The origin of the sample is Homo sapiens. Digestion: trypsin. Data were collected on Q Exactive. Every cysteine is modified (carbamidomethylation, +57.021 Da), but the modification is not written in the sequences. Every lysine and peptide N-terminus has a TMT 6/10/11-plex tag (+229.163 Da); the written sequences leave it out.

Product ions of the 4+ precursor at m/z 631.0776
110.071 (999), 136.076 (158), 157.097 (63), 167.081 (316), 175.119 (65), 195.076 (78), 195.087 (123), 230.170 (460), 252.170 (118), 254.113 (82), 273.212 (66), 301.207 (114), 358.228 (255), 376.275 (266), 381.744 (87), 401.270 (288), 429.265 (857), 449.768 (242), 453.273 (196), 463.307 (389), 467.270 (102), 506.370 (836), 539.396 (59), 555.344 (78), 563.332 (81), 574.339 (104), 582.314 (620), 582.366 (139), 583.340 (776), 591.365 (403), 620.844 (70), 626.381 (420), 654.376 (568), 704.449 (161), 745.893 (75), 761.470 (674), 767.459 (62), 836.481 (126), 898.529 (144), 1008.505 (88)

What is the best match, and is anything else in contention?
{"AGAPGALS(+79.97)PSYDGGLHGLQSK": "confident"}

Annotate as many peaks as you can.
110.071 immonium H, 429.265 b3, 583.340 b5, 761.470 y5, 654.376 b6, 230.170 tag ion, 626.381 a6, 591.365 y3, 463.307 y2, 401.270 a3, 376.275 y1, 358.228 b2, 449.768 y6^2, 704.449 y4, 136.076 immonium Y, 898.529 y6, 836.481 b8-98, 195.087 int HG, 301.207 b1, 574.339 y3-17, 563.332 y9^2, 555.344 a5, 745.893 y12^2, 620.844 y10^2, 273.212 a1, 767.459 b7

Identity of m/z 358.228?
m/z 358.228 is labelled b2, which refers to the first 2 residues (AG), charge 1+.

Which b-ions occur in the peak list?
b1, b2, b3, b5, b6 and b7.